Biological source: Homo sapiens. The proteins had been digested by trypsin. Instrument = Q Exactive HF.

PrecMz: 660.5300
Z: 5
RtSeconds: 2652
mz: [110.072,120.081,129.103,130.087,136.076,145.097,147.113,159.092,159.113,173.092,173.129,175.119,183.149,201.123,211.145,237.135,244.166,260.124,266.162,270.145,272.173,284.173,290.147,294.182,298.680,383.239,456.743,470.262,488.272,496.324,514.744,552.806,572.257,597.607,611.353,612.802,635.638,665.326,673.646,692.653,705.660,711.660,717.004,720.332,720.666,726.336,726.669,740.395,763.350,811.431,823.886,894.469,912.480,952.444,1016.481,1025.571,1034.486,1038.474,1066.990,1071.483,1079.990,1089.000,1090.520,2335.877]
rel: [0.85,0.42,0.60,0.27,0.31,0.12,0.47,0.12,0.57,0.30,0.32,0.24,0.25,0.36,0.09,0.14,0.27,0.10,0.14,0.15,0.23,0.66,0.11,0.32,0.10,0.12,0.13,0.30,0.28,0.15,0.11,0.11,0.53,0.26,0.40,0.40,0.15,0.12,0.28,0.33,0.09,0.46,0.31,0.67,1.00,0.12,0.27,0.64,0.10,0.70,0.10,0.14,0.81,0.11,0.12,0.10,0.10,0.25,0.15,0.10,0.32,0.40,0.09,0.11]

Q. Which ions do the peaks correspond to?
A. 147.113 y1; 284.173 y2; 383.239 y3; 496.324 y4; 611.353 y5; 740.395 y6; 811.431 y7; 912.480 y8; 456.743 y8^2+; 1025.571 y9; 514.744 b9^2+; 572.257 b10^2+; 763.350 b14^2+; 597.607 b16^3+; 952.444 b17^2+; 673.646 b18^3+; 1038.474 b19^2+; 692.653 b19^3+; 1089.000 b20^2+; 726.336 b20^3+; 129.103 y1-H2O; 130.087 y1-NH3; 266.162 y2-H2O; 894.469 y8-H2O; 552.806 y10-H2O^2+; 1079.990 b20-H2O^2+; 145.097 internal-TA-CO; 173.092 internal-TA; 183.149 internal-PL-CO; 211.145 internal-PL; 237.135 internal-VH; 110.072 imm. H; 120.081 imm. F; 726.669 b20^3+ isotope

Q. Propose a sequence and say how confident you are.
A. SGLDHKFQDDPDGLHQLDGTPLTAEDIVHK, 90%

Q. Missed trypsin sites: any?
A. 1 in total, after K6.

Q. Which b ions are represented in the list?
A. b9, b10, b14, b16, b17, b18, b19 and b20.